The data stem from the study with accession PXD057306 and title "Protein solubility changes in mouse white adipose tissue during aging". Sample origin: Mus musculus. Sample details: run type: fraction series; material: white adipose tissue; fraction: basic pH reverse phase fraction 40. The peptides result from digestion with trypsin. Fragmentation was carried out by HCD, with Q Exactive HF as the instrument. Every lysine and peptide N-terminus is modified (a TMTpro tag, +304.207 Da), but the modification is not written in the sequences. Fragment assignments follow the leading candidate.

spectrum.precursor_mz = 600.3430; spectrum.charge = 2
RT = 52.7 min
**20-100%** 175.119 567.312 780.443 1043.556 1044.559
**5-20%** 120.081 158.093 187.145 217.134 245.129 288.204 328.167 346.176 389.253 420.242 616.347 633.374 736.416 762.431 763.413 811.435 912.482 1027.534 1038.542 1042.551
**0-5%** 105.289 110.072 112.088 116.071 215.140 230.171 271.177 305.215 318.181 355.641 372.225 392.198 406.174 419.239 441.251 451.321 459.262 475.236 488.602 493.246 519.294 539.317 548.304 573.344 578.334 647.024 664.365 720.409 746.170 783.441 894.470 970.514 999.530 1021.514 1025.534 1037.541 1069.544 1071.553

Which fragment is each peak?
[(175.12, "y1"), (288.20, "y2"), (389.25, "y3"), (633.37, "y5"), (780.44, "y6"), (420.24, "b1"), (567.31, "b2"), (664.37, "b3"), (811.44, "b4"), (912.48, "b5"), (158.09, "y1-NH3"), (271.18, "y2-NH3"), (372.23, "y3-NH3"), (519.29, "y4-NH3"), (616.35, "y5-NH3"), (762.43, "y6-H2O"), (763.41, "y6-NH3"), (894.47, "b5-H2O"), (539.32, "a2"), (783.44, "a4"), (187.15, "internal-TI-CO"), (215.14, "internal-TI"), (217.13, "internal-FP-CO"), (245.13, "internal-FP"), (328.17, "internal-PFT-H2O"), (346.18, "internal-PFT"), (392.20, "internal-FPF"), (459.26, "internal-PFTI"), (493.25, "internal-FPFT"), (112.09, "imm R-NH3"), (120.08, "imm F"), (305.22, "whole tag")]

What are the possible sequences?
DFPFTIR
Probability: 99%

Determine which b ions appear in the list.
b1, b2, b3, b4 and b5.

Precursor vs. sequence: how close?
Calculated m/z: 600.3408; error: +3.6 ppm.